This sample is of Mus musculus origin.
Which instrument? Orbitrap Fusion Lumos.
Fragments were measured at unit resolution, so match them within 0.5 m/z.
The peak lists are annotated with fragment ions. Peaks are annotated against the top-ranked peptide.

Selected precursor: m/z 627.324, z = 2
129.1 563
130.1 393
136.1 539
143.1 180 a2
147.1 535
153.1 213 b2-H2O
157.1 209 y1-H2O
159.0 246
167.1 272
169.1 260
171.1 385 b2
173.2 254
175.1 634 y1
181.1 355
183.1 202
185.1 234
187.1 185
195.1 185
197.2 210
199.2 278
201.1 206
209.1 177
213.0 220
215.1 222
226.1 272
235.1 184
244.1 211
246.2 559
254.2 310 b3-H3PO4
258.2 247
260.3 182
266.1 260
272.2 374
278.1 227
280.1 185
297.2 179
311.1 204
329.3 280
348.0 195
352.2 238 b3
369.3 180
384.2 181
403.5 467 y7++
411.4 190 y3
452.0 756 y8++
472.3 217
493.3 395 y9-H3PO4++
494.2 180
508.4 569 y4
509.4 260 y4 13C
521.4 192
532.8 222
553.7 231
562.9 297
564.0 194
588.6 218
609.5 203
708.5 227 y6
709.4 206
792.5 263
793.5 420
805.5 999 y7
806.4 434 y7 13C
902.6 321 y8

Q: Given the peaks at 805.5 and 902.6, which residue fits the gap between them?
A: That is a gap of 97.1, so it matches proline (P) (residue mass 97.1).

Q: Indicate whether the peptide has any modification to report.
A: Yes (phosphorylation on T3).

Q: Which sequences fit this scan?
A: LGT(+79.97)PPSLPHVR [99%]